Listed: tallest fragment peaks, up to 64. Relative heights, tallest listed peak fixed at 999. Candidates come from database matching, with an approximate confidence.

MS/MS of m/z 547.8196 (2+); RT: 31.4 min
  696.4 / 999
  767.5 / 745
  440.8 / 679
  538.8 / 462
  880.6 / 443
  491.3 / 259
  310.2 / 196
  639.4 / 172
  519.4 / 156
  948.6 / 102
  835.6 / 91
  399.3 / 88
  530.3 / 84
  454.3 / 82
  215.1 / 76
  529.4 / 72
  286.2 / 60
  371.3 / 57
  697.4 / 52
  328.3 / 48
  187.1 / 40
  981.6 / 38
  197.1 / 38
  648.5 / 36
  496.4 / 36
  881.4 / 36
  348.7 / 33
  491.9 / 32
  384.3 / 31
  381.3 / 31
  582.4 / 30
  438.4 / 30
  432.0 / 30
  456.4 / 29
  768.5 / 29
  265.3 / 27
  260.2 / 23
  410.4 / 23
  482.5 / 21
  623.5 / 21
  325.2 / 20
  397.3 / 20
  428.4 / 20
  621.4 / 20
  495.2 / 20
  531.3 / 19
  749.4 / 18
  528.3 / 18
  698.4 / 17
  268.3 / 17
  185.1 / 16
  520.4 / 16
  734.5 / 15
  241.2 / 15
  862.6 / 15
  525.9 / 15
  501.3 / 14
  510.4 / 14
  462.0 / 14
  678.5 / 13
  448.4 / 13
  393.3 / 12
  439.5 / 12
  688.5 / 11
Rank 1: ITIAGGQGHLK - 0.99
Modifications: none
Error: +0.2 ppm
Intensity explained: 84%
Bonds covered: 10 of 10
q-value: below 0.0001
Organism: Staphylococcus aureus
Observed mass: 1093.625 Da
Residues whose order the peaks leave open: none
Peak annotations: 696.4 (y7); 767.5 (y8); 440.8 (y9²⁺); 538.8 (prec-H2O²⁺); 880.6 (y9); 491.3 (y10²⁺); 310.2 (b3-H2O); 639.4 (y6); 948.6 (b10); 835.6 (b9); 399.3 (b4); 454.3 (y4); 215.1 (b2); 371.3 (a4); 697.4 (y7 M+1); 328.3 (b3); 187.1 (a2); 981.6 (y10); 197.1 (b2-H2O); 881.4 (y9 M+1); 384.3 (y8²⁺); 381.3 (b4-H2O); 582.4 (y5); 438.4 (b5-H2O); 456.4 (b5); 768.5 (y8 M+1); 260.2 (y2); 623.5 (b7-H2O); 397.3 (y3); 428.4 (a5); 621.4 (y6-H2O); 439.5 (b5-H2O M+1)

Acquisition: Organism of origin: Staphylococcus aureus subsp. aureus str. Newman. Digestion enzyme: trypsin. Tandem mass spectra were obtained by CID. Low-resolution MS/MS; allow 0.5 m/z on fragment masses.